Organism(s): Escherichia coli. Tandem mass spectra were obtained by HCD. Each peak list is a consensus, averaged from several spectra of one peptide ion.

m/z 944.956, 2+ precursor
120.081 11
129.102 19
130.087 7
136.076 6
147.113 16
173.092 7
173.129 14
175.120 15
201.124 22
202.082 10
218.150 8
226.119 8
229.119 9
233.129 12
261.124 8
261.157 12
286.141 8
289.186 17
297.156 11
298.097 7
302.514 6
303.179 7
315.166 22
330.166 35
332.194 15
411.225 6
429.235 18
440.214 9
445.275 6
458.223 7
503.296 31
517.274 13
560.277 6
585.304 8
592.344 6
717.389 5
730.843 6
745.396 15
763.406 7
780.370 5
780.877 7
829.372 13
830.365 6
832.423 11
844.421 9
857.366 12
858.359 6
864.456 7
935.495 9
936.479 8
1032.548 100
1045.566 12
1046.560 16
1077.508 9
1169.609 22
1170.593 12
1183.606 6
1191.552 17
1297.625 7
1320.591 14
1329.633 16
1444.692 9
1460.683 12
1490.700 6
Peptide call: SLEVMC(+57.02)HPAFVDNTIR
Match confidence: 99%
PTMs: carbamidomethylation on C6
Formula: C81H129N23O25S2
Calculated monoisotopic mass: 1887.8971 Da
Share of listed intensity explained: 52%
Annotated peaks:
120.081 11 immonium F
129.102 19 none
130.087 7 none
136.076 6 none
147.113 16 none
173.092 7 none
173.129 14 a2
175.120 15 y1
201.124 22 b2
202.082 10 none
218.150 8 none
226.119 8 none
229.119 9 internal-EV
233.129 12 none
261.124 8 none
261.157 12 none
286.141 8 none
289.186 17 none
297.156 11 none
298.097 7 internal-C(+57.02)H
302.514 6 none
303.179 7 none
315.166 22 none
330.166 35 b3
332.194 15 none
411.225 6 b4-H2O
429.235 18 b4
440.214 9 none
445.275 6 none
458.223 7 none
503.296 31 y4
517.274 13 none
560.277 6 b5
585.304 8 y10²⁺
592.344 6 none
717.389 5 y6
730.843 6 y12²⁺
745.396 15 none
763.406 7 none
780.370 5 y13²⁺
780.877 7 y13²⁺ 13C
829.372 13 a7
830.365 6 a7 13C
832.423 11 none
844.421 9 none
857.366 12 b7
858.359 6 b7 13C
864.456 7 y7
935.495 9 y8
936.479 8 none
1032.548 100 y9
1045.566 12 none
1046.560 16 none
1077.508 9 none
1169.609 22 y10
1170.593 12 y10 13C
1183.606 6 none
1191.552 17 none
1297.625 7 none
1320.591 14 none
1329.633 16 y11
1444.692 9 none
1460.683 12 y12
1490.700 6 none